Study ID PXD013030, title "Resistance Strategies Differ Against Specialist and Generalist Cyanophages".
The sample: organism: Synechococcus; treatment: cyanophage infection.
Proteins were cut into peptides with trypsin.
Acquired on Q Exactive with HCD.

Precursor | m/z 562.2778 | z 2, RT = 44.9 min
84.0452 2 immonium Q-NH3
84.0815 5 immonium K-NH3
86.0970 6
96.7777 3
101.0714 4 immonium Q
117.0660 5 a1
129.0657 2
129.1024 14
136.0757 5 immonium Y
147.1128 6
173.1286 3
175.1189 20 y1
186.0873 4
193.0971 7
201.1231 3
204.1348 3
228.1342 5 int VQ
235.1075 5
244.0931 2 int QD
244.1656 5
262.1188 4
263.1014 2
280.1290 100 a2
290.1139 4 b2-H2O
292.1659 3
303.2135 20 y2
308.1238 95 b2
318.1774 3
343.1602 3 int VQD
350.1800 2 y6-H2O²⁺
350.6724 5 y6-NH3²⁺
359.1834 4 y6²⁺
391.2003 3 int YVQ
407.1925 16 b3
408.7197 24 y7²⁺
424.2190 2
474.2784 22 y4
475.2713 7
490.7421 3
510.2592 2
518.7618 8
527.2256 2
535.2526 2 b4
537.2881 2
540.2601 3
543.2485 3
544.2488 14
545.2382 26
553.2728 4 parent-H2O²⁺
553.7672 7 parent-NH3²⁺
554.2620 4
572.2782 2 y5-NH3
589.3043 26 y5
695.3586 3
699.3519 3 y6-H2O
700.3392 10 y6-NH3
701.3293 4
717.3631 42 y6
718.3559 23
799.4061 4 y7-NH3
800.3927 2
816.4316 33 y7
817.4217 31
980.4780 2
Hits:
1. (cam)-SYVQDGNKR	50%
2. other	50%
Neutral mass: 1122.541 Da